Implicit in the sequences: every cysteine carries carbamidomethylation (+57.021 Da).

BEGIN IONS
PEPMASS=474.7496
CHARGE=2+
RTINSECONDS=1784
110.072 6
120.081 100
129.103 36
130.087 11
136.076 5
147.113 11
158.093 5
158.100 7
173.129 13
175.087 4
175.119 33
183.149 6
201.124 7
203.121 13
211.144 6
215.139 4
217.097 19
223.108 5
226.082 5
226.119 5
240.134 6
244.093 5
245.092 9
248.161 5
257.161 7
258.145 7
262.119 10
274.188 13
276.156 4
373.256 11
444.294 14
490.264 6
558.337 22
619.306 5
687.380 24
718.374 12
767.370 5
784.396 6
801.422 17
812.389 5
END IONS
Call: FNENAVVR [99%]
Modifications: none
Chemical formula: C41H65N13O13
Monoisotopic mass: 947.4825 Da
Bonds covered: 7 of 7
Protein match: Galectin-9 (Lgals9, O08573)
Residues whose order the peaks leave open: none
Peak labels:
120.081	imm F
158.093	y1-17
175.119	y1
226.082	internal NE-18
244.093	internal NE
245.092	b2-17
257.161	y2-17
262.119	b2
274.188	y2
373.256	y3
444.294	y4
558.337	y5
687.380	y6
784.396	y7-17
801.422	y7

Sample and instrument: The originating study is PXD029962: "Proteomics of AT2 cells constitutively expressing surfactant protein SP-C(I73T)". Organism of origin: Mus musculus. Conditions of this sample: strain: C57BL/6J; material: isolated lung alveolar type 2 cells; genotype: Sftpc I73T knock-in (I73T/CreERT). The proteins were cleaved with trypsin. Instrument = Q Exactive HF; fragmentation = HCD.